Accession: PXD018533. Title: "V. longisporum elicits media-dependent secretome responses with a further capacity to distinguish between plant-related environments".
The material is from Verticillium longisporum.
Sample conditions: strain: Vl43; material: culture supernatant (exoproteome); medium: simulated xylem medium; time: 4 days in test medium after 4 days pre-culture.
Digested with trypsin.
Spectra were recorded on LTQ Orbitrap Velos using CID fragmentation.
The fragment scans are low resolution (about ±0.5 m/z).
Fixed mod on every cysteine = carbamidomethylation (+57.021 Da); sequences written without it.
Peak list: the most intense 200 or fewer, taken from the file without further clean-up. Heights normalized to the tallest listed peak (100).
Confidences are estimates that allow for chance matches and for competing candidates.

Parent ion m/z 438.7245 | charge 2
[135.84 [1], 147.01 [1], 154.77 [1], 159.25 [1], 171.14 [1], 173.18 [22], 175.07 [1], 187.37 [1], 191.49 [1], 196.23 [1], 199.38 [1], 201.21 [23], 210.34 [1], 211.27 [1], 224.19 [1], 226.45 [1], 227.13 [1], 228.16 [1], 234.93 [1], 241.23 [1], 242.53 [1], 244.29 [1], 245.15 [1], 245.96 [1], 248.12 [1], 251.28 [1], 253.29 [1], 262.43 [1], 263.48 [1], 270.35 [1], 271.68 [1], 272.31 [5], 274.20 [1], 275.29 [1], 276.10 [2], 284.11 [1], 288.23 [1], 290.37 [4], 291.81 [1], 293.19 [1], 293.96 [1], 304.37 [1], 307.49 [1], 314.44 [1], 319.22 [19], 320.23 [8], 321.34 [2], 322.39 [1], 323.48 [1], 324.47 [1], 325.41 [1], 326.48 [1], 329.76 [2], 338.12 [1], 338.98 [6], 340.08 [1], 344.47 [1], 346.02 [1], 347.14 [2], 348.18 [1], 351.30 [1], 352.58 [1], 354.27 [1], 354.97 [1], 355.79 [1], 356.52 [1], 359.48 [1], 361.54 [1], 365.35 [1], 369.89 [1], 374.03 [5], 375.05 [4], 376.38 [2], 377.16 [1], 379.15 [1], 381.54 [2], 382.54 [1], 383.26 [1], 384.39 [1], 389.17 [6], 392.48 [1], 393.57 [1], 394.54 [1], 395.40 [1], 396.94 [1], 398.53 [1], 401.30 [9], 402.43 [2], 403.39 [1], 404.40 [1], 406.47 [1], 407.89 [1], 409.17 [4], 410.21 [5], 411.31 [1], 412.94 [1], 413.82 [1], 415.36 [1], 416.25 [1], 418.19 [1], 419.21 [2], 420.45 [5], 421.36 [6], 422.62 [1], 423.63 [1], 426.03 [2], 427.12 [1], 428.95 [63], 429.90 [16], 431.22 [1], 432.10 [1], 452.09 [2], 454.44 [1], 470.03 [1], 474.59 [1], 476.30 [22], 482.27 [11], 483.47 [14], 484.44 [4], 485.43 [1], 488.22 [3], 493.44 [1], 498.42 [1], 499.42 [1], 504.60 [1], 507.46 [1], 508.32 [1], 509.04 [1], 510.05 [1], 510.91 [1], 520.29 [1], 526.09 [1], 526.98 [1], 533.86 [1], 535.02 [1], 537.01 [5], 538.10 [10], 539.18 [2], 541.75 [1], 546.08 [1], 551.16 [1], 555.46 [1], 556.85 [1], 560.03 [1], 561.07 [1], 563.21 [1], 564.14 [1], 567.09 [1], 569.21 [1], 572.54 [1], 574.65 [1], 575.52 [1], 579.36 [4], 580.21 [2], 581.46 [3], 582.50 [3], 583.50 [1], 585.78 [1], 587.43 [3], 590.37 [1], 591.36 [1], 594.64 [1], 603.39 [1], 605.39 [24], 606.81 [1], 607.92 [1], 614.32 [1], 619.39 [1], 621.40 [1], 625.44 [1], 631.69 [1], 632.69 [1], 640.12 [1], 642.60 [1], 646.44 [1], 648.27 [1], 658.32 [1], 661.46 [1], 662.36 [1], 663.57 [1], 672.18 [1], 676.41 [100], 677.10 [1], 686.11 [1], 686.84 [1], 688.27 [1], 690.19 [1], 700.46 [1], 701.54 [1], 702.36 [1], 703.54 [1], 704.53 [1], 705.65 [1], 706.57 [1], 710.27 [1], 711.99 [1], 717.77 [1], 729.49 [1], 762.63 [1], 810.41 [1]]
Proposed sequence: SLAESVDR
Match confidence: almost certain, 99%
Share of listed intensity explained: 41% | Residues the ladder does not order: S1-L2, D7-R8
Peak labels: 173.18: a2; 201.21: b2; 290.37: y2; 338.98: y6^2; 389.17: y3; 401.30: b4; 402.43: b4 isotope; 476.30: y4; 488.22: b5; 605.39: y5; 676.41: y6